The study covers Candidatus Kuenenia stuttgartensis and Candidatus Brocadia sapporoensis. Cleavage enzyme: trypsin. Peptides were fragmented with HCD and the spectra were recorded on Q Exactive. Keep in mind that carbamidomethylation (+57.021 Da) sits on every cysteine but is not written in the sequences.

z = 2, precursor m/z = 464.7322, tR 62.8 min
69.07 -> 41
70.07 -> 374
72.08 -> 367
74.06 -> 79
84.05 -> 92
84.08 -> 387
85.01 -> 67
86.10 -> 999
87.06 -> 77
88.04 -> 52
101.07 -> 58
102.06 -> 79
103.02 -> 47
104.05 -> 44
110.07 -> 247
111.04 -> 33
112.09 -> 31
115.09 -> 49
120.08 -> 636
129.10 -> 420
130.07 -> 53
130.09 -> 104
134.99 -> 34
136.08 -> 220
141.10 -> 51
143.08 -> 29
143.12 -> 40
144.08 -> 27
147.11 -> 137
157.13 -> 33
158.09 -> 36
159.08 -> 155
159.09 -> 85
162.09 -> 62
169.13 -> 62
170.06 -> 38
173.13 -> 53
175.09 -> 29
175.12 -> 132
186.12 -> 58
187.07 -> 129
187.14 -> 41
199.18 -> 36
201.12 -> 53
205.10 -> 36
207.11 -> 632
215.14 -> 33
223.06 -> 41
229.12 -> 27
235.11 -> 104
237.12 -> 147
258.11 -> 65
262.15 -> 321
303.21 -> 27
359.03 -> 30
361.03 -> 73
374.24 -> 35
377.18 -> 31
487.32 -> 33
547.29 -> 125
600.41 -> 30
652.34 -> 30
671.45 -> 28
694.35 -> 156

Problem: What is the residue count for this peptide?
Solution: It contains 8 residues.

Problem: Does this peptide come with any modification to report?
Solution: Negative.

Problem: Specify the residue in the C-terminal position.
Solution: R, that is, arginine.

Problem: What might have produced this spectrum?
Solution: SFFGLDSR (98%)

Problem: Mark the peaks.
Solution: 86.10 -> imm(L/I), 120.08 -> imm(F), 207.11 -> a2, 262.15 -> y2, 694.35 -> y6, 237.12 -> y4-NH3^2, 175.12 -> y1, 547.29 -> y5, 235.11 -> b2, 201.12 -> internal LD-CO, 88.04 -> imm(D), 205.10 -> internal FG, 158.09 -> y1-NH3, 377.18 -> y3, 112.09 -> imm(R-NH3), 229.12 -> internal LD

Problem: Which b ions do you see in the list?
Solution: b2.

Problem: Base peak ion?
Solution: m/z 86.10 = imm(L/I); the immonium ion of leucine or isoleucine.

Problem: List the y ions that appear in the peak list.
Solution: y1, y2, y3, y5 and y6.